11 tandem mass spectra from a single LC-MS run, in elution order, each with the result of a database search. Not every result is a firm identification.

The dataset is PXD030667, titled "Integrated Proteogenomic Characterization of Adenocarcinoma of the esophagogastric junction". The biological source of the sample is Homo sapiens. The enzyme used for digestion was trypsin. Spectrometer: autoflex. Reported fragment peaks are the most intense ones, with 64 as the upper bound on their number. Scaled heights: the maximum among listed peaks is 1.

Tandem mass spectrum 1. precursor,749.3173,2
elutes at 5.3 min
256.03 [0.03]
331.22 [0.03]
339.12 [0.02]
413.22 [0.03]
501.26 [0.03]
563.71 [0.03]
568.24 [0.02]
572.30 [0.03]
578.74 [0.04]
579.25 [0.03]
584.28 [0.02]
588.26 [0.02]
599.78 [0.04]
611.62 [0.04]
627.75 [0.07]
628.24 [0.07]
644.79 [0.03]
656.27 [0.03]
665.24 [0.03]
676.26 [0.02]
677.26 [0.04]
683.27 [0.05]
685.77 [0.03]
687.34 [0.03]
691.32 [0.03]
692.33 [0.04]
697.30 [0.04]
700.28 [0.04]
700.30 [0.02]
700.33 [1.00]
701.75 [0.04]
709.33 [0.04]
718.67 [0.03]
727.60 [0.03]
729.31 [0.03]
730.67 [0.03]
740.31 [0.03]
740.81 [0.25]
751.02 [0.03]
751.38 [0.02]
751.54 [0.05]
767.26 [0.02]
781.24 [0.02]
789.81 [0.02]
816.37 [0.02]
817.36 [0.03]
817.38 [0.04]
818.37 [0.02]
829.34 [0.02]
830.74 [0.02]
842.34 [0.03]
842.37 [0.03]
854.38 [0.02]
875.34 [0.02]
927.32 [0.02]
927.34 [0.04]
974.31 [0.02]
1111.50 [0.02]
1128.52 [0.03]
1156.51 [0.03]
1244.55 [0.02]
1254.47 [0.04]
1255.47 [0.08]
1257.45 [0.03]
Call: RRSS(ph)DEDAAGEPK (tentative); RRS(ph)SDEDAAGEPK (tentative)
Assignments (first sequence): prec-H3PO4^2 = 700.33 | prec-NH3^2 = 740.81 | b11^2 M+1 = 628.24 | b11^2 = 627.75 | b11 = 1254.47 | y6 = 572.30 | y7 = 687.34 | b5-NH3 = 665.24 | prec-H2O^2 = 740.31 | y5 = 501.26 | b5-H3PO4 = 584.28 | b12^2 = 676.26 | y8 = 816.37

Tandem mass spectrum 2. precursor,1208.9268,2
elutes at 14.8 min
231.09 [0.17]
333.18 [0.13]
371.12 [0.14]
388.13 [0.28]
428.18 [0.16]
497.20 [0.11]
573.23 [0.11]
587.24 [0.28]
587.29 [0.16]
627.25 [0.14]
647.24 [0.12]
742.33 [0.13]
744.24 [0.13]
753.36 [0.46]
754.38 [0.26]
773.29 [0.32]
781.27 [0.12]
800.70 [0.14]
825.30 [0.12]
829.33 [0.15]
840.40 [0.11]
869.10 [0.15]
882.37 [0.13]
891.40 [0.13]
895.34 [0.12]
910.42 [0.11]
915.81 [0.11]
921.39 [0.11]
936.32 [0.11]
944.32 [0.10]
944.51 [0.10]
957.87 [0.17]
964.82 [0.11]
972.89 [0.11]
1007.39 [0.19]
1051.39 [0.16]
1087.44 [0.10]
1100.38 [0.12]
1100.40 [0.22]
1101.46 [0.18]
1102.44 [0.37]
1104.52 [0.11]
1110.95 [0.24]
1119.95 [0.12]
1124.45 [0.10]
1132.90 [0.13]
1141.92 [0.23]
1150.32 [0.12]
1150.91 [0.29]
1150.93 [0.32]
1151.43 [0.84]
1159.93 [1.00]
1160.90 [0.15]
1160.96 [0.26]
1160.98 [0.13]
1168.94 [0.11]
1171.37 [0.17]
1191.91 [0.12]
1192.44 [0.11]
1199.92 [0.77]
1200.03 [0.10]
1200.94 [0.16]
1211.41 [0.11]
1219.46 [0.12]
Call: EEEAAGGEEES(ph)PDS(ph)SPHGEASR (tentative); EEEAAGGEEES(ph)PDSS(ph)PHGEASR (speculative)
Assignments (first sequence): prec-H3PO4^2 = 1159.93 | prec-H2O^2 = 1199.92 | y7 = 753.36 | b8 = 773.29 | b3 = 388.13 | b6 = 587.24 | b11-H3PO4 = 1100.40 | y9 = 1007.39 | a2 = 231.09 | y11 = 1219.46 | y17-H3PO4^2 = 895.34 | y8 = 840.40 | y16^2 = 915.81 | y17^2 = 944.32

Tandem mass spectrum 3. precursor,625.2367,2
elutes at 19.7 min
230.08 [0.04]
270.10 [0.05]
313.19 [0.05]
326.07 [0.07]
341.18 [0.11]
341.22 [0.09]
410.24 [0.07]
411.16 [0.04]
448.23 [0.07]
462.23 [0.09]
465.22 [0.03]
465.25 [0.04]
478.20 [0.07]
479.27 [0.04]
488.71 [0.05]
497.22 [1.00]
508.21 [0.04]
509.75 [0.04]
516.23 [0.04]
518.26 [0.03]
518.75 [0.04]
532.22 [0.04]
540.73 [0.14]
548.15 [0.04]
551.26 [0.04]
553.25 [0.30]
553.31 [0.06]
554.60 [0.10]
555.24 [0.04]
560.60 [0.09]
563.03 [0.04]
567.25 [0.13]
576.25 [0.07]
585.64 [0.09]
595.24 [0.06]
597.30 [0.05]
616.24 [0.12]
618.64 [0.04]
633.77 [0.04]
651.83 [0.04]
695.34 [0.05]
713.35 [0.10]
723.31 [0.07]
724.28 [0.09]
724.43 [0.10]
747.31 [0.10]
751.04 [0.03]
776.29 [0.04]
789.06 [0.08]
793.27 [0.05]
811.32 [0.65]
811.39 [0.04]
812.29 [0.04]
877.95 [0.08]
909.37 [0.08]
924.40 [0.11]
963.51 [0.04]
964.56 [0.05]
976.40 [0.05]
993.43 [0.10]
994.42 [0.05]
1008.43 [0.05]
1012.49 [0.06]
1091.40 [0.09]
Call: ASS(ph)LSESS(ph)PPK (good)
Assignments: y9-H3PO4^2 = 497.22 | y7 = 811.32 | y10-H3PO4^2 = 540.73 | prec-H2O^2 = 616.24 | y8 = 924.40 | b4-H3PO4 = 341.18 | y9-H3PO4 = 993.43 | y7-H3PO4 = 713.35 | y3 = 341.22 | y6 = 724.28 | y9 = 1091.40 | b3 = 326.07 | prec-H3PO4^2 = 576.25 | y4-H3PO4 = 410.24 | y5 = 595.24 | y4 = 508.21

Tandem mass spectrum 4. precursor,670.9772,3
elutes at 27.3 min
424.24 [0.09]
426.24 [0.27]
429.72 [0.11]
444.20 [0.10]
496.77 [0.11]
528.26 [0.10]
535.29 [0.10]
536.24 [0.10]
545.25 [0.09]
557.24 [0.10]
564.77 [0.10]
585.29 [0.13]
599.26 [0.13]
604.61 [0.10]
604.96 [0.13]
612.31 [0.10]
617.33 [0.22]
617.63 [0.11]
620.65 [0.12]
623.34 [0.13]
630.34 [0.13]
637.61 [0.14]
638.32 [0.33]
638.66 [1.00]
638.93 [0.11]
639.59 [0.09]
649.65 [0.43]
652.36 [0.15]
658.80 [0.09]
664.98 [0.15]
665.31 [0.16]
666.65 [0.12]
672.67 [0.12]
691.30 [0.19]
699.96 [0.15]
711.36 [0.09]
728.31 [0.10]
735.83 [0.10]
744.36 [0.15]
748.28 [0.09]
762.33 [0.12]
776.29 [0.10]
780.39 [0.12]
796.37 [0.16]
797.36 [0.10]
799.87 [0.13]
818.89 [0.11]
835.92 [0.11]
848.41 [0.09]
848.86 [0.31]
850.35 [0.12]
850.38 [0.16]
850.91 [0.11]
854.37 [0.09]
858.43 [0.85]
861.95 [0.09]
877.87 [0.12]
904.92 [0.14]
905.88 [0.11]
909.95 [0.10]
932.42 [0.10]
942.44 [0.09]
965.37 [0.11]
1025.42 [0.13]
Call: SRLS(ph)PAGEM(ox)KPMPLSEGK (fair); S(ph)RLSPAGEM(ox)KPMPLSEGK (speculative)
Assignments (first sequence): y8 = 858.43 | prec-CH4SO^3 = 649.65 | prec-H3PO4^3 = 638.32 | b4-H3PO4 = 426.24 | b12^2 = 691.30 | b14^2 = 796.37 | prec-NH3^3 = 665.31 | y14^2 = 744.36 | prec-H2O^3 = 664.98 | b9 = 1025.42 | y6 = 630.34 | b8-H3PO4 = 780.39 | y8^2 = 429.72 | y14-NH3^2 = 735.83 | b10-H3PO4^2 = 528.26

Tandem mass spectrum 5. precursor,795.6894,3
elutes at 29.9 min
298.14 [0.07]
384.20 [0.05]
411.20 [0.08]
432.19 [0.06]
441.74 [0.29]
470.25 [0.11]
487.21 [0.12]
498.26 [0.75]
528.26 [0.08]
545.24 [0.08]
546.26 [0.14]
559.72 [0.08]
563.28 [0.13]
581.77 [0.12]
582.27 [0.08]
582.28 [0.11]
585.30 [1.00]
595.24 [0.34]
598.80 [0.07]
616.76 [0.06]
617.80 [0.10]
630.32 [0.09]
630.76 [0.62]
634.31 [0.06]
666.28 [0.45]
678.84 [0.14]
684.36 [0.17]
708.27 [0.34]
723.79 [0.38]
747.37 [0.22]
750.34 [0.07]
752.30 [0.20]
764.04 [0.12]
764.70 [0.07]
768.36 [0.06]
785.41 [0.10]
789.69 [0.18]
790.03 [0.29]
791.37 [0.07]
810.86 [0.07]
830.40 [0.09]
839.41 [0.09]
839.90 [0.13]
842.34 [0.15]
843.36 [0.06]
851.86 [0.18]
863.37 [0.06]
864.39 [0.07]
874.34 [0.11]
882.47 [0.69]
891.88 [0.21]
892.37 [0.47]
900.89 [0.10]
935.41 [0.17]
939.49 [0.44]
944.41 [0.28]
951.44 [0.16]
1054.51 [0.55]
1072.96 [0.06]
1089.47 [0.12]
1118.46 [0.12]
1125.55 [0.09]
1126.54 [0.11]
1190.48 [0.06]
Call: TRGS(ph)PEPSPEAAADGPTVSPPER (good); T(ph)RGSPEPSPEAAADGPTVSPPER (speculative)
Assignments (first sequence): y5 = 585.30 | y4 = 498.26 | y8 = 882.47 | b12^2 = 630.76 | y10 = 1054.51 | b8 = 892.37 | b13^2 = 666.28 | y9 = 939.49 | b14^2 = 723.79 | b6 = 708.27 | b11^2 = 595.24 | prec-NH3^3 = 790.03 | y8^2 = 441.74 | b19^2 = 944.41 | y15^2 = 747.37 | b18-H2O^2 = 891.88 | b15^2 = 752.30 | prec-H2O^3 = 789.69 | y6 = 684.36 | b19-H2O^2 = 935.41 | b17-H2O^2 = 842.34 | b11-H3PO4^2 = 546.26 | y11^2 = 563.28 | y17^2 M+1 = 839.90 | b10 = 1118.46 | b12-H3PO4^2 = 581.77 | b8-H2O = 874.34 | y9^2 = 470.25 | b18^2 = 900.89 | y7 = 785.41 | y11 = 1125.55 | y17-H2O^2 = 830.40 | y17^2 = 839.41 | b10^2 = 559.72 | y12^2 = 598.80 | internal PEA = 298.14 | y13^2 = 634.31 | b4-H3PO4 = 384.20

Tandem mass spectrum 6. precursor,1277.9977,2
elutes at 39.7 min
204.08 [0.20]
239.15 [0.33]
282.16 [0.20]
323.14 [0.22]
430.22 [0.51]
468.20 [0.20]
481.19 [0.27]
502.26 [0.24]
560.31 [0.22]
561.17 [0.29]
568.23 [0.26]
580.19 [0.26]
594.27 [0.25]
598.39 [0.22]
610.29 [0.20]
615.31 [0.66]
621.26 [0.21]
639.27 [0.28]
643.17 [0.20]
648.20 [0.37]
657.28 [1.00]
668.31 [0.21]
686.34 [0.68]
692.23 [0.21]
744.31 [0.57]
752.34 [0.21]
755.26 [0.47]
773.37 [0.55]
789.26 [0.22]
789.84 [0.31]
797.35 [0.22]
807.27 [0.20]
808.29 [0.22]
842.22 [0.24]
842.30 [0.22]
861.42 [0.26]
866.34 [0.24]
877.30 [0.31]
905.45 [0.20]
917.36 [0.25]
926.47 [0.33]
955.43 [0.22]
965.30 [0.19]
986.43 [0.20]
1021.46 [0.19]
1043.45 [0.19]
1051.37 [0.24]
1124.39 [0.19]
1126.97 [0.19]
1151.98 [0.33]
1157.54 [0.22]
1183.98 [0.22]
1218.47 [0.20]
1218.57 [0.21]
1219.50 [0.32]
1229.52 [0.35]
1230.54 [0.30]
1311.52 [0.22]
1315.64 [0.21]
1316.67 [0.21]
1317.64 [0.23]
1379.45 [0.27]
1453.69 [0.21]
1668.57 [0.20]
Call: T(ph)GSPSSSASAC(cam)S(ph)PGGMLSSAGGAPEGK (speculative); TGS(ph)PSSSASAC(cam)S(ph)PGGMLSSAGGAPEGK (speculative); TGSPSSS(ph)ASAC(cam)S(ph)PGGMLSSAGGAPEGK (speculative); TGSPS(ph)SSASAC(cam)S(ph)PGGMLSSAGGAPEGK (speculative)
Assignments (first sequence): b8-H3PO4 = 657.28 | y8 = 686.34 | y7 = 615.31 | b9-H3PO4 = 744.31 | y9 = 773.37 | y4 = 430.22 | b8 = 755.26 | b9 = 842.30 | y14 = 1218.57 | y15 = 1315.64

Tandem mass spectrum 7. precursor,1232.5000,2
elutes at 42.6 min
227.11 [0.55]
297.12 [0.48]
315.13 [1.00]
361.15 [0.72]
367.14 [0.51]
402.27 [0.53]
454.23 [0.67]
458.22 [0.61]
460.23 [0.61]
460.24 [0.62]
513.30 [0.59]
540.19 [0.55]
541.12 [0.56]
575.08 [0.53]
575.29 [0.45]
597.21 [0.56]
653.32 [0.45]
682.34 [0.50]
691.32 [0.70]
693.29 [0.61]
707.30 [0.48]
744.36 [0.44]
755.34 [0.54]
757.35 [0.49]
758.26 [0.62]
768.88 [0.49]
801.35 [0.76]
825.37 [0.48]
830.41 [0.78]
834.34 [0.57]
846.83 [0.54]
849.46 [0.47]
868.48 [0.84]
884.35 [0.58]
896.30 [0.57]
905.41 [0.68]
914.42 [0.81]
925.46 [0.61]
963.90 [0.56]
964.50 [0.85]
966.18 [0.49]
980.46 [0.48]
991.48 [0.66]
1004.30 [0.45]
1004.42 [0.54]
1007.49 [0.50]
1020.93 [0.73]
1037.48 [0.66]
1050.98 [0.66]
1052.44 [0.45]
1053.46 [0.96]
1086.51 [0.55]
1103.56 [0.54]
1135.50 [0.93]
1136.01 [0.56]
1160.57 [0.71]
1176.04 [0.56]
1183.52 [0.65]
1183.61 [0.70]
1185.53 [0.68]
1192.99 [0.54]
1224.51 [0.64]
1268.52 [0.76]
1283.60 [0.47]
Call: M(ox)NVPETMNEVLDM(ox)S(ph)DDEVRK (tentative); M(ox)NVPETM(ox)NEVLDMS(ph)DDEVRK (speculative)
Assignments (first sequence): y7-H3PO4 = 830.41 | b3 = 361.15 | prec-H3PO4^2 = 1183.52 | y11-NH3^2 = 693.29 | b7-CH4SO = 755.34 | y3 = 402.27 | y17^2 = 1052.44 | y6-NH3 = 744.36

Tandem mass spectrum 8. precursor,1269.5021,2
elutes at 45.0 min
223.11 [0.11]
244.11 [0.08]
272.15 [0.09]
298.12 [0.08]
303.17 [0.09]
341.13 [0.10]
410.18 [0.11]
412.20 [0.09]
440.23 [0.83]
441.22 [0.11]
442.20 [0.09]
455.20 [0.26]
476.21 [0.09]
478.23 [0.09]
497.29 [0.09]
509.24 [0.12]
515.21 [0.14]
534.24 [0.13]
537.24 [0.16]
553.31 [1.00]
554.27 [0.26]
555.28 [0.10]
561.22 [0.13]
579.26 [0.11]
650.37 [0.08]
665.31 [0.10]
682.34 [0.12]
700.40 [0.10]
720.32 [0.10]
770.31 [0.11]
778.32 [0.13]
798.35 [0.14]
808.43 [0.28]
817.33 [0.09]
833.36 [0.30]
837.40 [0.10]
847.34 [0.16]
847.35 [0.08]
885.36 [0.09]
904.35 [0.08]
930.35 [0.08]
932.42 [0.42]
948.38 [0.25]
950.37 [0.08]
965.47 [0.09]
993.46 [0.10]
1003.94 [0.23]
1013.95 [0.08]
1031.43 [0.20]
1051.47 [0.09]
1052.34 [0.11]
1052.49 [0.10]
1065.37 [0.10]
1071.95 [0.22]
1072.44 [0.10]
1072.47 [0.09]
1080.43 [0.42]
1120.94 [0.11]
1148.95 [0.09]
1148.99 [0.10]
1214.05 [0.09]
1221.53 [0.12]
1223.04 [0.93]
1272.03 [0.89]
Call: SYQPWGNVPDANYTS(ph)DEEEEK (good)
Assignments: y18^2 = 1080.43 | b8 = 932.42 | b7 = 833.36 | y8-H3PO4 = 948.38 | y18-H3PO4^2 = 1031.43 | y7-H3PO4 = 847.34 | y6 = 778.32 | y4 = 534.24 | b4 = 476.21 | y16-NH3^2 = 930.35

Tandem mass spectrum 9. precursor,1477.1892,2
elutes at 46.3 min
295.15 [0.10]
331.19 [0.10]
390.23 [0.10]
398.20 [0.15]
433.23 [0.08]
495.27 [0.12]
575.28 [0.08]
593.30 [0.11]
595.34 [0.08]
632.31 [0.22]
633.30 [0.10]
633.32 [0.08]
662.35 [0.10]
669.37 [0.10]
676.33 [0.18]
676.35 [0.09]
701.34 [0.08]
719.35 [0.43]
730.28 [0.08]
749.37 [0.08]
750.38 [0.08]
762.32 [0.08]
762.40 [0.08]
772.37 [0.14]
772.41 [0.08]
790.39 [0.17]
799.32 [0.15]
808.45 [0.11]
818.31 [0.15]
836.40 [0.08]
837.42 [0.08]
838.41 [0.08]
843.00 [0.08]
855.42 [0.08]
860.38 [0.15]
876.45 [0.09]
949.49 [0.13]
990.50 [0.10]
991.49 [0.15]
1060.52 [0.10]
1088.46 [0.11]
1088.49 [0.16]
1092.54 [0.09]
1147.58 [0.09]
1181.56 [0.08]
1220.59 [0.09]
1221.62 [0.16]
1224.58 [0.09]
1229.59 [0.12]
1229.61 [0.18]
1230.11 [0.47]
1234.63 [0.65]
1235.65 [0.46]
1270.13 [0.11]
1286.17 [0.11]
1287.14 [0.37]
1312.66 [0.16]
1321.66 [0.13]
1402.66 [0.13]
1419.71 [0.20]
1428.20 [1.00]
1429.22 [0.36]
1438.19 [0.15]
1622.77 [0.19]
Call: S(ph)QSLPHSATVTLGGTSDPSTLSSSALSER (fair); SQS(ph)LPHSATVTLGGTSDPSTLSSSALSER (speculative)
Assignments (first sequence): prec-H3PO4^2 = 1428.20 | y12 = 1234.63 | y25^2 M+1 = 1230.11 | b7-H3PO4 = 719.35 | b6-H3PO4 = 632.31 | b15-H3PO4 = 1419.71 | y25^2 = 1229.61 | b8-H3PO4 = 790.39 | b10 = 1088.49 | b17^2 = 860.38 | b7-H2O = 799.32 | b4-H3PO4 = 398.20 | y9 = 949.49 | y26^2 = 1286.17 | b10-H3PO4 = 990.50 | y22-NH3^2 = 1060.52 | y6 = 662.35 | y25-H2O^2 = 1220.59 | y8 = 836.40 | y7 = 749.37 | b6 = 730.28

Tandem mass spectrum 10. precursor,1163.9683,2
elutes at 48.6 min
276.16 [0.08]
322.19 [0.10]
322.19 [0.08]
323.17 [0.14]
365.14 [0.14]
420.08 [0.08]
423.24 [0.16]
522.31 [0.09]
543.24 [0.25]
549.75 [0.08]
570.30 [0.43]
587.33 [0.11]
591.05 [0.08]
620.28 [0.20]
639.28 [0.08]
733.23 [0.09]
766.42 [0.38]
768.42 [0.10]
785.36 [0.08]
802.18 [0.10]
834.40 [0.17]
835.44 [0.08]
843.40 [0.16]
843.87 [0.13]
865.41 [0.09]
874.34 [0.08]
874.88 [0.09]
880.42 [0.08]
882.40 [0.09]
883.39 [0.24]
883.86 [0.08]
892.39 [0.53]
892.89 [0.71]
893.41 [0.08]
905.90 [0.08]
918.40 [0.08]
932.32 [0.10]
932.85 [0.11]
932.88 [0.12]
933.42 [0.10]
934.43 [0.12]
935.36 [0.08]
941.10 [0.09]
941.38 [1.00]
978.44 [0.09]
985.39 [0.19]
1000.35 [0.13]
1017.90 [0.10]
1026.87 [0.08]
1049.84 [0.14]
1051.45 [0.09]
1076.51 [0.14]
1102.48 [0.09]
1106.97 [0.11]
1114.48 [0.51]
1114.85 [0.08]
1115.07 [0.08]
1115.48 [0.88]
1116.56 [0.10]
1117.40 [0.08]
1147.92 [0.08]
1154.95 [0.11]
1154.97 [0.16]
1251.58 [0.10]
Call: GTEASPPQNNS(ph)GSSS(ph)PVFTFR (tentative); GTEASPPQNNSGS(ph)SS(ph)PVFTFR (speculative); GTEASPPQNNSGSS(ph)S(ph)PVFTFR (speculative)
Assignments (first sequence): y16^2 = 941.38 | y16-H3PO4^2 = 892.39 | y4 = 570.30 | y6 = 766.42 | b6 = 543.24 | y3 = 423.24 | prec-H2O^2 = 1154.97 | y15-H3PO4^2 = 843.87 | y16-NH3^2 = 932.88 | y2 = 322.19 | y7 = 933.42 | b9 = 882.40 | y7-H3PO4 = 835.44 | y15-H2O^2 = 883.86

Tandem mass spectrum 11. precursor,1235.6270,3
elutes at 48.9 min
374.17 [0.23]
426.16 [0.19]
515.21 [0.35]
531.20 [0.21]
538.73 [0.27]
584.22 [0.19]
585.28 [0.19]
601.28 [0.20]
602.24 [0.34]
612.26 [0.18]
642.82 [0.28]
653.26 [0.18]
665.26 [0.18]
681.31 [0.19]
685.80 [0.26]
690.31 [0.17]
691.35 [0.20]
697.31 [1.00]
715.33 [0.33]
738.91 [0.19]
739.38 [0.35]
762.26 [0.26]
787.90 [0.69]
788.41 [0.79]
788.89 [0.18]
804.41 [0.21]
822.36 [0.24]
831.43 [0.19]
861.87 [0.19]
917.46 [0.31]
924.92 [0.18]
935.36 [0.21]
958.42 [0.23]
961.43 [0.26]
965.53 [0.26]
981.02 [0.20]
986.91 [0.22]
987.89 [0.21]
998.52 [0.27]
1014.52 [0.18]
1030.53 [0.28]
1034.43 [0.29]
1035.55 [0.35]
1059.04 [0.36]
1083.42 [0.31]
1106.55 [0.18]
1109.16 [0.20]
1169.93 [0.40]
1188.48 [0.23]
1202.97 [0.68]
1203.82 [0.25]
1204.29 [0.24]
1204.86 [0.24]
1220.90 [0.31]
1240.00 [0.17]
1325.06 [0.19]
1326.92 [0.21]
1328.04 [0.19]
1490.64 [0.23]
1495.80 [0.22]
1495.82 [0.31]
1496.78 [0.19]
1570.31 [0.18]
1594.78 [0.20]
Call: AEQDASIPPGTHEALLQTALSPPPPPTRPVS(ph)PPQK (tentative)
Assignments: b7-H2O = 697.31 | y14^2 M+1 = 788.41 | y14^2 = 787.90 | prec-H3PO4^3 = 1202.97 | b5 = 515.21 | y13^2 = 739.38 | b6 = 602.24 | b7 = 715.33 | y28^2 = 1495.80 | b4-H2O = 426.16 | y14-H3PO4^2 = 738.91 | y15^2 = 831.43